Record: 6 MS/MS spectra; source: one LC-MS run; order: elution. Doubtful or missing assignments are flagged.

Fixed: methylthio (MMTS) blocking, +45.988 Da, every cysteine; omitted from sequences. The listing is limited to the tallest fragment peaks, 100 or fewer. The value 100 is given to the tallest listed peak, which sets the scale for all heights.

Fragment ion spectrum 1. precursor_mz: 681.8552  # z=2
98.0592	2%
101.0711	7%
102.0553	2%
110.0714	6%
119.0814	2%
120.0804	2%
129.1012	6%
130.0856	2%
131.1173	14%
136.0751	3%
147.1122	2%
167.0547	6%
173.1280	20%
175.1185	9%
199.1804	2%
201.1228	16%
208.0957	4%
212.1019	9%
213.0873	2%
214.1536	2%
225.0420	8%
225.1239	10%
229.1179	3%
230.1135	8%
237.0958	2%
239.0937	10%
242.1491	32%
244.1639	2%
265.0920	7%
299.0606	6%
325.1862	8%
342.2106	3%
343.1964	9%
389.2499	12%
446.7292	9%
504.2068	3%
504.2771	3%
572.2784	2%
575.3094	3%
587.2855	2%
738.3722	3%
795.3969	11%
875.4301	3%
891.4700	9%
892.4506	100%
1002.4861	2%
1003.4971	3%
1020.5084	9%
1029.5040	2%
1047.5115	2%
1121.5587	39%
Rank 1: not identified

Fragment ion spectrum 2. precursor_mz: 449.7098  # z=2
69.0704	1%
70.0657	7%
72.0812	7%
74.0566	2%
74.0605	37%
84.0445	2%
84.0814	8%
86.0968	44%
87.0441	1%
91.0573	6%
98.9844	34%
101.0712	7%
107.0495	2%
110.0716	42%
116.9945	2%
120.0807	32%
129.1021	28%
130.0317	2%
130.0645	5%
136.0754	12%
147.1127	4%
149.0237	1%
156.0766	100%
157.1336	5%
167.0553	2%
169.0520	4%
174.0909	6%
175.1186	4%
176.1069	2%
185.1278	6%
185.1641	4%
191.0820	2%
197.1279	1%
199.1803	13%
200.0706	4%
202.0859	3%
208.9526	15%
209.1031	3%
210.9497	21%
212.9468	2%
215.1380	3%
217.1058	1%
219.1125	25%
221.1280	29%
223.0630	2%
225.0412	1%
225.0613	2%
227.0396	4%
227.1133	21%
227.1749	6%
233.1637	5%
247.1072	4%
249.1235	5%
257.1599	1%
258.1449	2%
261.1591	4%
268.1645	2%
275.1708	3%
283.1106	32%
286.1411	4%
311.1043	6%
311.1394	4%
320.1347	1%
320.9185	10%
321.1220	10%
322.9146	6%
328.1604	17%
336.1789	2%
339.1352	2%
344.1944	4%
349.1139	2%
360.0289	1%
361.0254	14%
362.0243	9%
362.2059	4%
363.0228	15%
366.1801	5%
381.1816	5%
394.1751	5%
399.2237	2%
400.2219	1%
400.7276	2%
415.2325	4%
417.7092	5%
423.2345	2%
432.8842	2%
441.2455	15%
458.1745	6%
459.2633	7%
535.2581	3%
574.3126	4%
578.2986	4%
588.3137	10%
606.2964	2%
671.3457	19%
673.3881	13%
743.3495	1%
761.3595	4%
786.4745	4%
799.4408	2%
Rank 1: unassigned

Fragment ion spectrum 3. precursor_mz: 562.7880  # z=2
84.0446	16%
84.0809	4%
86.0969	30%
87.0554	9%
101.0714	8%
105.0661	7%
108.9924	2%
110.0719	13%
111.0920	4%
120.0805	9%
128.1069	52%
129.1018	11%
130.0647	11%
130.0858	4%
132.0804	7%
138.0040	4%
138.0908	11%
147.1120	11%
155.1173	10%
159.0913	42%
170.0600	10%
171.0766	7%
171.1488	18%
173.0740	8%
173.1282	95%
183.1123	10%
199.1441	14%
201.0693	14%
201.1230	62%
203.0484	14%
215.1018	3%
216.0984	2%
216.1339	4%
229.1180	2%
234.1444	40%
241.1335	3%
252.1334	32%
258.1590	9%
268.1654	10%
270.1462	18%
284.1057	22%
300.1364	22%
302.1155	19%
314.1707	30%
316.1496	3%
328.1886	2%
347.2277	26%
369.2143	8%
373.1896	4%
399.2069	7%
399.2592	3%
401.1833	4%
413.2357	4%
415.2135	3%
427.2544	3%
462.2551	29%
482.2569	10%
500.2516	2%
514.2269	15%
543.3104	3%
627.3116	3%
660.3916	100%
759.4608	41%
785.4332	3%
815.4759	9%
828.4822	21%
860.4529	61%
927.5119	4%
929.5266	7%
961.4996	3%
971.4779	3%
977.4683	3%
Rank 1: unassigned

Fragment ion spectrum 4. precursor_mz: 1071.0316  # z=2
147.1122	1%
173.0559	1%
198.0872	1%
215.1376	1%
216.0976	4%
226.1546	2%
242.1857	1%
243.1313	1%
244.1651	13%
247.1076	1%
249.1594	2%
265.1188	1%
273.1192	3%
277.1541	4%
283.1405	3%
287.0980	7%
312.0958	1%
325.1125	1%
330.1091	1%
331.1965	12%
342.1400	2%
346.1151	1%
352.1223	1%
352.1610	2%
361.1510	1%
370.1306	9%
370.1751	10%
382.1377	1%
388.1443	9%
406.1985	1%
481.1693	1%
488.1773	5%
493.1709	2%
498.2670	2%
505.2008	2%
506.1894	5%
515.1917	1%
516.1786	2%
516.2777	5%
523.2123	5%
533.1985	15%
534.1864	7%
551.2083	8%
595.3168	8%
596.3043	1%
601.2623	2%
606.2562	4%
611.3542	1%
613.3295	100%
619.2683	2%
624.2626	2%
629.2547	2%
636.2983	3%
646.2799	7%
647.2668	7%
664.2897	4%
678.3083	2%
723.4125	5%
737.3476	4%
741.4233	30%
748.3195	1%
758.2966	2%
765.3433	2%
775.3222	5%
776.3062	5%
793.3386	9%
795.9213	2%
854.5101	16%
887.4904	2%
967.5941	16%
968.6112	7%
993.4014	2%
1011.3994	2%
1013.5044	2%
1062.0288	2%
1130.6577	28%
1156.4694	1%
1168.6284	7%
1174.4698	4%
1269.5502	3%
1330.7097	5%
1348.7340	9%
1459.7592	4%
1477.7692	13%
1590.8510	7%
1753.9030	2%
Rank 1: M[Oxidation]EHHLQRAISAQQVYGEK
Chance of being right: 0.30
Alternatives: none found
Peak annotations: b4-H2O (533.1985); y13 (1477.7692); b4 (551.2083); y5 (595.3168); y14 (1590.8510); b5-H2O (646.2799); b6-NH3 (775.3222); b5 (664.2897); y13-H2O (1459.7592); y14²⁺ (795.9213); prec-H2O²⁺ (1062.0288); y1 (147.1122)

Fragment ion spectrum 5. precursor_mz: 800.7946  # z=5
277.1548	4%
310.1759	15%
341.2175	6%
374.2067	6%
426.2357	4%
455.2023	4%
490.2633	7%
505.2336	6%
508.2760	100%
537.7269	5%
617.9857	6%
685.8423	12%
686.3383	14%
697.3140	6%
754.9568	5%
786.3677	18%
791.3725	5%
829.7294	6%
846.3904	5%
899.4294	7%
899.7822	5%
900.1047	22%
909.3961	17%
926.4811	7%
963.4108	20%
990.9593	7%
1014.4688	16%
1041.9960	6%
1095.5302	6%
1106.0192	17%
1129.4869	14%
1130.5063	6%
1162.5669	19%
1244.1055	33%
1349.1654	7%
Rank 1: unidentified

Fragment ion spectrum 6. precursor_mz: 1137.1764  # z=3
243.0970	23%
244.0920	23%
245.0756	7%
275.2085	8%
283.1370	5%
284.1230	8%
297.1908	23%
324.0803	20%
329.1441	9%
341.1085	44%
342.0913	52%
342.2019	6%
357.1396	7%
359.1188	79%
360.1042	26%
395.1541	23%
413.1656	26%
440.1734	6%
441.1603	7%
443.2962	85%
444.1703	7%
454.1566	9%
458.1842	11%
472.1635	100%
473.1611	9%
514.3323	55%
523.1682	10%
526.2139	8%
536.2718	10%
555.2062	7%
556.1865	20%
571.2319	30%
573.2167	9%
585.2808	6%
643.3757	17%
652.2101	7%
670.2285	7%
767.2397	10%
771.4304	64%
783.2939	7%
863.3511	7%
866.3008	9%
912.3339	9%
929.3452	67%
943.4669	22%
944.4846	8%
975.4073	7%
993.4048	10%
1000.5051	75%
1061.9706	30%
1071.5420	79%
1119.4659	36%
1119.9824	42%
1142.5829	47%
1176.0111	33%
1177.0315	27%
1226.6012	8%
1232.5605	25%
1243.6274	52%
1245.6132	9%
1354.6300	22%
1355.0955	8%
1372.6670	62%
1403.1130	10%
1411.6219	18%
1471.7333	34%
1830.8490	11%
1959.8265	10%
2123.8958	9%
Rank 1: unidentified

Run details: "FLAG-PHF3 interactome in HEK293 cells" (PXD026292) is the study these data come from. This sample is of Homo sapiens origin. The study identifies PHF3 as a reader of the phosphorylated RNA polymerase II C-terminal domain and a regulator of transcription and mRNA stability. This dataset maps the PHF3 interactome: FLAG-tagged PHF3 was transiently expressed in HEK293T cells and immunoprecipitated with anti-FLAG beads, with empty-vector immunoprecipitations as controls, across several independent experiments. Cleaved with trypsin. The fragmentation method was HCD, and the measurements were made on Q Exactive.